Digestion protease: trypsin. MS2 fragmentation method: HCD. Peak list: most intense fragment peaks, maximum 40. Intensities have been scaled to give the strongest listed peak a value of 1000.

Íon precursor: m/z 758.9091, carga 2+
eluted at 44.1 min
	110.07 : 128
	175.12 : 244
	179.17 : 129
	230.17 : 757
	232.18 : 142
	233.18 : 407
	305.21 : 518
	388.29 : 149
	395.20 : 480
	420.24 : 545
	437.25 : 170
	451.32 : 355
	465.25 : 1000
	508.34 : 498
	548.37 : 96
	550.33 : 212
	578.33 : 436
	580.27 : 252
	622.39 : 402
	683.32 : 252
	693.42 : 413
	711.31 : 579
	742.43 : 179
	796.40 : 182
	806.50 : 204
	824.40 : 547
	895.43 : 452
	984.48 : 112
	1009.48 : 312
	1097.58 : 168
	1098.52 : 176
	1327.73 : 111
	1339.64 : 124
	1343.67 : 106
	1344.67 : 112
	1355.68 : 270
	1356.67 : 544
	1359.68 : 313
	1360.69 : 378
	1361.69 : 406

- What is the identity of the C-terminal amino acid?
  Lysine, i.e. K.

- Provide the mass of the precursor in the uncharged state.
  1515.804 Da; that is (m/z − 1.00728) times 2.

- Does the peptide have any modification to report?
  Yes, namely a TMTpro tag on the N-terminus, carbamidomethylation on C2 and a TMTpro tag on K8.

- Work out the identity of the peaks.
  451.32: y1 +K(+304.21), 508.34: y2 +G, 622.39: y3 +N, 693.42: y4 +A, 806.50: y5 +L, 1097.58: y7 +C(+57.02)M, 420.24: b1 +(+304.21)-D, 580.27: b2 +C(+57.02), 711.31: b3 +M, 824.40: b4 +L, 895.43: b5 +A, 1009.48: b6 +N, 683.32: a3, 796.40: a4, 305.21: intact tag

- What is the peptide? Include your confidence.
  (+304.21)-DC(+57.02)MLANGK(+304.21)
Estimated confidence: 0.99

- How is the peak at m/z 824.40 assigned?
  The peak at m/z 824.40 comes from b4, that is, the first 4 residues (DCML), charge 1+.

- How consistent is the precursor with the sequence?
  The expected m/z is 758.9090, making the error +0.1 ppm.

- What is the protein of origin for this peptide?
  Endoribonuclease Dicer (DICER1, Q9UPY3, Homo sapiens), residues 1405 to 1412.

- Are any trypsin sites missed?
  No missed cleavages.